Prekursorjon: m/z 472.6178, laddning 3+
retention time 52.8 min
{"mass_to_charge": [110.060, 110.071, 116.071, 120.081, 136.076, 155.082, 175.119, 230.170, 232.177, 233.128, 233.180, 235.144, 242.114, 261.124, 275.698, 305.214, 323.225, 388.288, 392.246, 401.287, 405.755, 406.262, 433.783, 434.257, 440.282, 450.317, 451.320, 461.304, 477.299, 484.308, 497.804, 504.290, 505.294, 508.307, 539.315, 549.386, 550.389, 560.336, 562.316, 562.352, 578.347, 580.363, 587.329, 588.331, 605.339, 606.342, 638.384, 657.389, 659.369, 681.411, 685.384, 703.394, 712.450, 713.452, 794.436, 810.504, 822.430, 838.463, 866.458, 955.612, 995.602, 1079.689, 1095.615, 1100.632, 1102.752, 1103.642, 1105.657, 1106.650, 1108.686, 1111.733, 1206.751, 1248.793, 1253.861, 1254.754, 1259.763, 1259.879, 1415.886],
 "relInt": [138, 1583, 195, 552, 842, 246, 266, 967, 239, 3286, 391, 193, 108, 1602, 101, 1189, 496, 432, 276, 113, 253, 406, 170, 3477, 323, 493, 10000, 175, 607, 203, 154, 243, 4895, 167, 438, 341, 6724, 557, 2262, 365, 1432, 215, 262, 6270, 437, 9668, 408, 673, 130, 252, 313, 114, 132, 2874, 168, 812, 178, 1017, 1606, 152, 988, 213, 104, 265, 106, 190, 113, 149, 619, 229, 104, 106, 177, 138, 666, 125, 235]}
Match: (+304.21)-EATPYVK(+304.21)
Match confidence: strong, 95%
Alternative assignments: none in contention
PTMs: a TMTpro tag on the N-terminus and a TMTpro tag on K7; Formula: C53[13C]14H108N10[15N]4O18; Calculated monoisotopic mass: 1414.8317 Da; Share of listed intensity explained: 75%; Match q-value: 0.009; Observed mass: 1414.832 Da; Order not fixed by the main ion series: none
Fragment assignments:
  451.32 y1
  550.39 y2
  275.70 y2²⁺
  713.45 y3
  810.50 y4
  405.76 y4²⁺
  434.26 b1
  505.29 b2
  606.34 b3
  703.39 b4
  866.46 b5
  588.33 b3-H2O
  685.38 b4-H2O
  406.26 a1
  477.30 a2
  578.35 a3
  838.46 a5
  233.13 int PY-CO
  261.12 int PY
  136.08 immonium Y
  305.21 cleaved tag

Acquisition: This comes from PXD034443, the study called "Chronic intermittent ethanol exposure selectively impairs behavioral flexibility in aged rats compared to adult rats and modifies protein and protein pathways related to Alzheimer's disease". Species of origin: Rattus norvegicus. The sample: material: hippocampus; time: young adult (8 weeks old at start); tmt mix: ethanol gavage and water gavage rats; fraction: 1. For digestion, trypsin was used. Data acquired on Q Exactive HF.